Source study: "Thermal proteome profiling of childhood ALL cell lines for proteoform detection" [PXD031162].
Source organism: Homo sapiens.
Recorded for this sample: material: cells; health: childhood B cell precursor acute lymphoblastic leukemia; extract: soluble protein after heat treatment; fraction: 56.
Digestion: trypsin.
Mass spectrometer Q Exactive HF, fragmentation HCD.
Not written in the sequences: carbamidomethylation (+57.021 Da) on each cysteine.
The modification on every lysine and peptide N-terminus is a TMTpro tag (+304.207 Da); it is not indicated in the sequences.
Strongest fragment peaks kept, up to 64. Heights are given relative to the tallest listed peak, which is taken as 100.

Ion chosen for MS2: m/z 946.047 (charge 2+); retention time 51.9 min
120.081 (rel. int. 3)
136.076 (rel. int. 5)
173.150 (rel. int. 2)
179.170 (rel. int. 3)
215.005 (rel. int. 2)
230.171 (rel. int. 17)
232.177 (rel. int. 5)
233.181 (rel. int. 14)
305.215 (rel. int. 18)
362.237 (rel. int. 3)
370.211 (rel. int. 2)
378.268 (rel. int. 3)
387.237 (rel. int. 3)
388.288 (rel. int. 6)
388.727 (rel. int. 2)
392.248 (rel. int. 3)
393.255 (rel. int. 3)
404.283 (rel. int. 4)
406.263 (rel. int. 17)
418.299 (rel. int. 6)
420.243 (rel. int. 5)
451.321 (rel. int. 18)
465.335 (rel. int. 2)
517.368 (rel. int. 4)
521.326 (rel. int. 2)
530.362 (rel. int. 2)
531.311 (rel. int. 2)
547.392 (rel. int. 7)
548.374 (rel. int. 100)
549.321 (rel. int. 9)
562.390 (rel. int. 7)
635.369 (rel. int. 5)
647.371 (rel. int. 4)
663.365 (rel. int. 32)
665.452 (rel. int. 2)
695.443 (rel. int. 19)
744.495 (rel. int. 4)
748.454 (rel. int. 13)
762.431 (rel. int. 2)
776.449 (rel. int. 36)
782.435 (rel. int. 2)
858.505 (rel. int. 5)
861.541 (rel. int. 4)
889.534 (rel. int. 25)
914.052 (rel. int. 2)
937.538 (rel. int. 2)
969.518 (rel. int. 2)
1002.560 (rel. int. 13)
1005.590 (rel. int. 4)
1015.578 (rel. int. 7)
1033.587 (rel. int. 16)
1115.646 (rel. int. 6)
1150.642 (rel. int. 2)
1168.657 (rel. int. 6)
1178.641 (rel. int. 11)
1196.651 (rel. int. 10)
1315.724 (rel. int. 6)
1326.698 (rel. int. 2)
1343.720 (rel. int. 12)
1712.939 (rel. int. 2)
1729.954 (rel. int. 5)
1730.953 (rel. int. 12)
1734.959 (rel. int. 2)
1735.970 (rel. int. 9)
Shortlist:
1) TE[Methyl]NLLGSYFPK | 90%
Modified residues: methylation on E2
Elemental formula: C76[13C]14H141N15[15N]4O24
Intensity explained: 73%
Backbone bonds with an ion: 9 of 10
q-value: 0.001
From protein: Proteasome activator complex subunit 1 (PSME1, Q06323)
Protein's organism: Homo sapiens
Observed mass: 1890.079 Da
Order not fixed by the main ion series: G6-S7
Annotation: y2+ (548.374), b4+ (776.449), b3+ (663.365), b5+ (889.534), y3+ (695.443), tag ion (305.215), y1+ (451.321), b1+ (406.263), b7+ (1033.587), a4+ (748.454), y6+ (1002.560), b9+ (1343.720), b8-H2O+ (1178.641), b8+ (1196.651), b2+ (549.321), b7-H2O+ (1015.578), y7+ (1115.646), a8+ (1168.657), a9+ (1315.724), y4+ (858.505), imm. Y (136.076), a3+ (635.369), a5+ (861.541), a7+ (1005.590), imm. F (120.081), a1+ (378.268), b2-H2O+ (531.311), a2+ (521.326), parent-NH3++ (937.538), y2-H2O+ (530.362), b9-NH3+ (1326.698)